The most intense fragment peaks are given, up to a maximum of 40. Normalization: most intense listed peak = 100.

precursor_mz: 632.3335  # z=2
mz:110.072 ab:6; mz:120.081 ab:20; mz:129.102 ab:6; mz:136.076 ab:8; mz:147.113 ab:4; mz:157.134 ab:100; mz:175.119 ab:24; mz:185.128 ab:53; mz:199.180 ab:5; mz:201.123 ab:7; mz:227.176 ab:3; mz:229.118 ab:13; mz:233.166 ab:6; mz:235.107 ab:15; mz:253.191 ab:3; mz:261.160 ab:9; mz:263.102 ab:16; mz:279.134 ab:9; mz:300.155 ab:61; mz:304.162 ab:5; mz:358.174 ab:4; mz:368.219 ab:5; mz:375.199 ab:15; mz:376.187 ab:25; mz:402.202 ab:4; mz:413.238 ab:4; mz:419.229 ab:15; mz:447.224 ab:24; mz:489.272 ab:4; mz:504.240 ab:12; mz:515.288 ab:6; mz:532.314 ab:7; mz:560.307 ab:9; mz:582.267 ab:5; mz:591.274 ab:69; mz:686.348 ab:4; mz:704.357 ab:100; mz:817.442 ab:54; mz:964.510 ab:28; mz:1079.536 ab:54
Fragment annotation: Imm-F at 120.081 | a2 at 157.134 | y1 at 175.119 | b2 at 185.128 | LL-28 internal at 199.180 | LS internal at 201.123 | LL internal at 227.176 | LD internal at 229.118 | FL-28 internal at 233.166 | DF-28 internal at 235.107 | FL internal at 261.160 | DF internal at 263.102 | b3 at 300.155 | y2 at 304.162 | y3-17 at 358.174 | y3 at 375.199 | LDF internal at 376.187 | a4 at 419.229 | b4 at 447.224 | LDFL internal at 489.272 | y4 at 504.240 | a5 at 532.314 | b5 at 560.307 | y5 at 591.274 | y6-18 at 686.348 | y6 at 704.357 | y7 at 817.442 | y8 at 964.510 | y9 at 1079.536
Putative peptide: ALDFLLSEAER
How sure: 99%
Runners-up: none found
Mods: none; Mass error: +1.4 ppm; Intensity explained: 93%; Bonds covered: 9 of 10; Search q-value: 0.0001; Protein match: T-complex protein 1 subunit gamma (GL50803_0017411, A8B8R9); Location: 127-137; Taxon: Giardia intestinalis; Neutral mass: 1262.652 Da; Residues the ladder does not order: A1-L2

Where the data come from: Species of origin: Giardia lamblia ATCC 50803. Trophozoites grown to 80% confluence in TYI-S-33, PBS-washed pellets lysed in octyl glucopyranoside/6 M urea, reduced, alkylated, on-filter trypsin digest; label-free 150 min C18 reversed-phase gradient on Q Exactive Plus Orbitrap. Conditions of this sample: material: trophozoite cells; medium: TYI-S-33; strain: WB-C6; genotype: parental, metronidazole sensitive. The peptides come from proteins digested with trypsin. Instrument: Q Exactive Plus; fragmentation: HCD.